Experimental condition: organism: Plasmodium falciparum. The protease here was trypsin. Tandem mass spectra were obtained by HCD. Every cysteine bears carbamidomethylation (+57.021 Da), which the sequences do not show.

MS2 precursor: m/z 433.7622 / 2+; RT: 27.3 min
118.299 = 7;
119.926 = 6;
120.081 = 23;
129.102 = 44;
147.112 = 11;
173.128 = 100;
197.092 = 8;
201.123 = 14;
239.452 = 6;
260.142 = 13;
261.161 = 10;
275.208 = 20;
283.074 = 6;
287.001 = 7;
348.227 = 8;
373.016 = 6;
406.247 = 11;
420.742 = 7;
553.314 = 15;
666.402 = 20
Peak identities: 120.081 (F immonium) | 129.102 (y1-H2O) | 147.112 (y1) | 173.128 (a2) | 201.123 (b2) | 260.142 (internal-MK) | 261.161 (internal-LF) | 275.208 (y2) | 406.247 (y3) | 553.314 (y4) | 666.402 (y5)
Candidate: SLLFMKK
Probability: 0.98
Modified residues: none
Elemental formula: C41H71N9O9S
Calculated monoisotopic mass: 865.5095 Da
Share of listed intensity explained: 82%
Cleavages seen: 5 of 6
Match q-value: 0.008
Neutral mass: 865.510 Da
Order not fixed by the main ion series: S1-L2